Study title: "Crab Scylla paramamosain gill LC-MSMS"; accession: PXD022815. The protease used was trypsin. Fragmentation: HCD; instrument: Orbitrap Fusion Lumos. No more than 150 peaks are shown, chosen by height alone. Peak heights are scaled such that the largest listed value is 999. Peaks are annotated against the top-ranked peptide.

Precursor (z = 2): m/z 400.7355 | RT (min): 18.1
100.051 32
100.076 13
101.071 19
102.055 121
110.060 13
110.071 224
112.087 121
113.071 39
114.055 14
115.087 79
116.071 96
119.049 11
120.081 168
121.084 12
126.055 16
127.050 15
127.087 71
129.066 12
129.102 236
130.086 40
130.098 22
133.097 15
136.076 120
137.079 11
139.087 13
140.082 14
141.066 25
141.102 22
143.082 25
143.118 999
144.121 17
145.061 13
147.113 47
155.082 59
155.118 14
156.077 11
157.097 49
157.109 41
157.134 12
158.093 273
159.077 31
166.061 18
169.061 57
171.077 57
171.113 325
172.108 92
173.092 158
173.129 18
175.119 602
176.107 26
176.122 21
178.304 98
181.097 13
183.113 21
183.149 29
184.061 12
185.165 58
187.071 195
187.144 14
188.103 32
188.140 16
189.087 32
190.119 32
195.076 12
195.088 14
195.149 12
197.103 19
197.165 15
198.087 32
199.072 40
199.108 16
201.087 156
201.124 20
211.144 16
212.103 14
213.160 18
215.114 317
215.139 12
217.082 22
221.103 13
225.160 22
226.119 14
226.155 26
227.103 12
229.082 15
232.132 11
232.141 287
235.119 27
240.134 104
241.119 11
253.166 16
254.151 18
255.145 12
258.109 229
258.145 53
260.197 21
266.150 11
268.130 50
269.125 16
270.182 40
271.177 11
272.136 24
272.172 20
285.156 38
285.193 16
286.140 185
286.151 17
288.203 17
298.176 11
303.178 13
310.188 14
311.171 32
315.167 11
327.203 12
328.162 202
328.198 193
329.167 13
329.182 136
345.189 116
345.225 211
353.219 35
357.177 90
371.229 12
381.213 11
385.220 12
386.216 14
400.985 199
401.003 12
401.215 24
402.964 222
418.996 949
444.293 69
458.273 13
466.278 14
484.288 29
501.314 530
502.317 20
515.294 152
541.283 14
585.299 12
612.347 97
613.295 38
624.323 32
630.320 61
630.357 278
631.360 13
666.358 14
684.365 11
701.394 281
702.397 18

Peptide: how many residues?
The peptide is 8 residues long.

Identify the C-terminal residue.
R, that is, arginine.

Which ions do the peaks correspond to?
y1 175.119
y2 232.141
y3 345.225
y4 444.293
y5 501.314
y6 630.357
y7 701.394
b2 171.113
b4 357.177
y1-18 157.109
y1-17 158.093
y2-17 215.114
y3-17 328.198
y5-17 484.288
y6-18 612.347
y7-17 684.365
a2 143.118
a4 329.182
int GV-28 129.102
int GV 157.097
int EG-28 159.077
int EG-18 169.061
int AE-28 173.092
int VI-28 185.165
int EG 187.071
int AE 201.087
int VI 213.160
int AEG 258.109
int EGV-18 268.130
int GVI 270.182
int EGV 286.140
int GVIG 327.203
imm. E 102.055
imm. R-17 112.087
a2 iso1 144.121
y1 iso1 176.122
y5 iso1 502.317
y6 iso1 631.360
y7 iso1 702.397

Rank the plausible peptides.
VAEGVIGR 0.99

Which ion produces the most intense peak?
Peak at m/z 143.118, assigned a2: the first 2 residues (VA), charge 1+, minus CO.

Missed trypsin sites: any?
There are none.